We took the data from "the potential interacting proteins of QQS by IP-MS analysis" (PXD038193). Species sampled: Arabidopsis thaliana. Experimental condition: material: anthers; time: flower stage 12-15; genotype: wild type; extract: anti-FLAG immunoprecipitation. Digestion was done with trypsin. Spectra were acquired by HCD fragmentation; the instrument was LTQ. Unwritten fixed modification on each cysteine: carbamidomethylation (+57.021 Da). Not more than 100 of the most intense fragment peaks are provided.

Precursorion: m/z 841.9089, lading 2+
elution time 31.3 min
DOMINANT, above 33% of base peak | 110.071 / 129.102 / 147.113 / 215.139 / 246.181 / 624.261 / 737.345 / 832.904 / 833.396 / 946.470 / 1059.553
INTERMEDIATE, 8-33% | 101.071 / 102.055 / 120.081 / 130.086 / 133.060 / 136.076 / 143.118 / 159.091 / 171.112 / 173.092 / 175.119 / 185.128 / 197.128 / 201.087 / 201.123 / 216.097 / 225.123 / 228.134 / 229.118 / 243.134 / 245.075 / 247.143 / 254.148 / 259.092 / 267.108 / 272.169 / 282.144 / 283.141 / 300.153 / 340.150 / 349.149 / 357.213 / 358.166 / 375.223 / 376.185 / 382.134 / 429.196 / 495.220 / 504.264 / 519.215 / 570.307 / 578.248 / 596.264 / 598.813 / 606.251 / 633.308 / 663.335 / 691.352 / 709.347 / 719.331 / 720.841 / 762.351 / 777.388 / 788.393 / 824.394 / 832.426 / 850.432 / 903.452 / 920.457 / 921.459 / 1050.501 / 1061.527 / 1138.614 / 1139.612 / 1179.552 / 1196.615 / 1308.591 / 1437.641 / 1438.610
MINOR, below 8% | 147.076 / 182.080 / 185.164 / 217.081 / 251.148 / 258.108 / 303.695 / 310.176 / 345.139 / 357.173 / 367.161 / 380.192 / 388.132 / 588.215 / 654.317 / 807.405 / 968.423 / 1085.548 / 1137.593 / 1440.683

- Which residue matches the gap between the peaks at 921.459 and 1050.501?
  Measured gap 129.042 versus residue mass 129.043: a match to glutamate (E).

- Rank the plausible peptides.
  1. EIDEHLLAEEEEVK | very strong

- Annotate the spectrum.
  833.396 -> y7, 147.113 -> y1, 832.904 -> parent-H2O++, 946.470 -> y8, 246.181 -> y2, 1059.553 -> y9, 624.261 -> b5, 737.345 -> b6, 129.102 -> y1-H2O, 110.071 -> immonium H, 215.139 -> a2, 201.087 -> int(AE), 130.086 -> y1-NH3, 596.264 -> a5, 102.055 -> a1, 606.251 -> b5-H2O, 850.432 -> b7, 598.813 -> y10++, 832.426 -> b7-H2O, 1196.615 -> y10, 921.459 -> b8, 504.264 -> y4, 1437.641 -> b12, 340.150 -> b3-H2O, 267.108 -> int(EH), 633.308 -> y5, 229.118 -> int(ID), 720.841 -> y12++, 762.351 -> y6, 1050.501 -> b9, 663.335 -> y11++, 709.347 -> a6, 243.134 -> b2, 225.123 -> b2-H2O, 259.092 -> int(EE), 1308.591 -> b11, 358.166 -> b3, 357.213 -> y3-H2O, 1179.552 -> b10, 382.134 -> int(DEH), 375.223 -> y3, 185.128 -> int(LA), 245.075 -> int(DE), 173.092 -> int(AE-CO), 777.388 -> y13++, 201.123 -> int(ID-CO), 495.220 -> int(IDEH), 903.452 -> b8-H2O, 217.081 -> int(DE-CO), 380.192 -> int(EHL), 1440.683 -> y12, 251.148 -> int(HL), 388.132 -> int(EEE)

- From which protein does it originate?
  MLP-like protein 28 (MLP28, Q9SSK9), residues 164 to 177 (not unique: other genes encoding it, 3).

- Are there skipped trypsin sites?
  Count: 0.

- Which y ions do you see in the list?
  y1, y2, y3, y4, y5, y6, y7, y8, y9, y10, y11, y12 and y13.